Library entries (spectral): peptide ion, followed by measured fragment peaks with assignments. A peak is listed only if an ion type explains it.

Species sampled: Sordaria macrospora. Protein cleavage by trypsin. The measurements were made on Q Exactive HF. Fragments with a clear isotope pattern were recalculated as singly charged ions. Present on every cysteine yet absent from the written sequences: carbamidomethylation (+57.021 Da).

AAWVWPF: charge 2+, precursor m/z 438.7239
'70.066': 60 immonium P
'72.082': 1 immonium V
'115.087': 32 a2
'120.081': 18 immonium F
'143.082': 20 b2
'159.092': 75 immonium W
'166.086': 14 y1
'256.145': 12 WP-28 internal
'258.124': 10 AW internal
'258.160': 15 WV-28 internal
'263.139': 100 y2
'284.140': 13 WP internal
'286.155': 18 WV internal
'329.161': 53 b3
'357.192': 12 AWV internal
'400.236': 6 a4
'428.230': 15 b4
'449.218': 10 y3
'472.234': 4 WVW internal
'569.287': 4 WVWP internal
'614.308': 5 b5
'711.363': 1 b6
Conf.: 0.95

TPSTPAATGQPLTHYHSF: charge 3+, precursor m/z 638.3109
'136.076': 11 immonium Y
'141.103': 10 PA-28 internal
'159.077': 7 TG internal
'166.087': 7 y1
'167.081': 9 PS-18 internal
'169.097': 20 PA internal
'171.113': 26 a2
'181.098': 5 b2-18
'183.150': 12 PL-28 internal
'185.092': 6 PS internal
'186.087': 10 GQ internal
'199.108': 24 b2
'211.144': 8 PL internal
'225.098': 6 HS internal
'240.135': 21 PAA internal
'253.118': 11 y2
'268.129': 28 b3-18
'286.138': 18 b3
'301.129': 13 HY internal
'369.178': 16 b4-18
'372.167': 9 y3-18
'387.189': 8 b4
'390.177': 21 y3
'526.262': 12 PAATGQ internal
'553.242': 10 y4
'555.276': 10 b6
'608.300': 8 b7-18
'612.314': 19 PLTHY internal
'690.300': 10 y5
'709.353': 17 b8-18
'727.362': 7 b8
'749.377': 17 PLTHYH internal
'766.377': 11 b9-18
'773.330': 6 y6-18
'791.349': 26 y6
'904.431': 11 y7
'983.469': 20 y8-18
'1001.485': 100 y8
'1186.551': 6 y10
'1287.604': 8 y11
'1526.740': 28 y14
Conf.: 0.98